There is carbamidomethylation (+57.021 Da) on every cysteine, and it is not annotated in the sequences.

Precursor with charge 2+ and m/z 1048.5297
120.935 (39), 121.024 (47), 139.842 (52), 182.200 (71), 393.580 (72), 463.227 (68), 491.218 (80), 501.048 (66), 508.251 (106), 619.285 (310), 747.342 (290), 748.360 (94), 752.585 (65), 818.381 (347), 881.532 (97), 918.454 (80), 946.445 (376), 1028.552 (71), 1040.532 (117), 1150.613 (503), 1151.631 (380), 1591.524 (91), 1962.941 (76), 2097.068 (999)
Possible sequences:
* (pyro)-QLEHQQAQPGDNQGPKPLK	strong, 90%
Mods: cyclisation to pyroglutamate on the N-terminus
Molecular formula: C90H142N28O30
Precursor mass error: +0.1 ppm
Bond coverage: 6 of 18
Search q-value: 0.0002
Measured neutral mass: 2095.045 Da
Fragment ions: b4 (491.22); int. LEHQ (508.25); b5 (619.29); b6 (747.34); b7 (818.38); y8 (881.53); b8 (946.45); y11 (1150.61)

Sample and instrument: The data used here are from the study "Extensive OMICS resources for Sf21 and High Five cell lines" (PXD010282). Species listed for the study: Spodoptera frugiperda and Trichoplusia ni. Sample details: strain: High Five; material: cells; extract: tryptic peptides, high pH reversed-phase prefractionated; method: MaxQuant Andromeda peak list, HCD FTMS. Protease: trypsin. Charge deconvolution was applied to those fragments whose charge was readable.